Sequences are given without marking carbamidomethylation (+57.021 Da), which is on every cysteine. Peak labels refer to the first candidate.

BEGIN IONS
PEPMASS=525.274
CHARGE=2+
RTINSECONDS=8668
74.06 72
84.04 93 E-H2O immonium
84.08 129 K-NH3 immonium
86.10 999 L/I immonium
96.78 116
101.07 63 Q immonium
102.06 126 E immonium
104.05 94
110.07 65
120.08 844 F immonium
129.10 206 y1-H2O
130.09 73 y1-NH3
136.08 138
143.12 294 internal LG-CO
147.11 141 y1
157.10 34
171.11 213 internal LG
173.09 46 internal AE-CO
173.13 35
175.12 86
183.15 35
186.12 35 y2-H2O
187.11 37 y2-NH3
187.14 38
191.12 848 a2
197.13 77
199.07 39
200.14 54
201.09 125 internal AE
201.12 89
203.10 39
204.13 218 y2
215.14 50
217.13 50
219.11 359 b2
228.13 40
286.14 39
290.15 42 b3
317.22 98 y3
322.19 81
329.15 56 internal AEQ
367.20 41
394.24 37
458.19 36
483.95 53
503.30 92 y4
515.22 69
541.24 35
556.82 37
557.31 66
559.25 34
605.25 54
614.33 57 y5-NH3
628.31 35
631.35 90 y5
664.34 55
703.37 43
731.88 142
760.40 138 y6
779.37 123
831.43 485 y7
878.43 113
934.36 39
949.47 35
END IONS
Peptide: AFAEQWLGK
Conf.: almost certain, 99%
Molecular formula: C50H72N12O13 | Intensity explained: 72% | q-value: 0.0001 | Stretches of unproven order: A1-F2

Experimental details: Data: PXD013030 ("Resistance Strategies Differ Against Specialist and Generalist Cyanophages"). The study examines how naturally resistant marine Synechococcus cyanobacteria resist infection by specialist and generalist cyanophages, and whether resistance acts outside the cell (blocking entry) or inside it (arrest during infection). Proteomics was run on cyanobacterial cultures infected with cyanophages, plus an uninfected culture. Sample details: organism: Synechococcus; treatment: cyanophage infection. The sample was digested using trypsin. MS instrument: Q Exactive | fragmentation: HCD.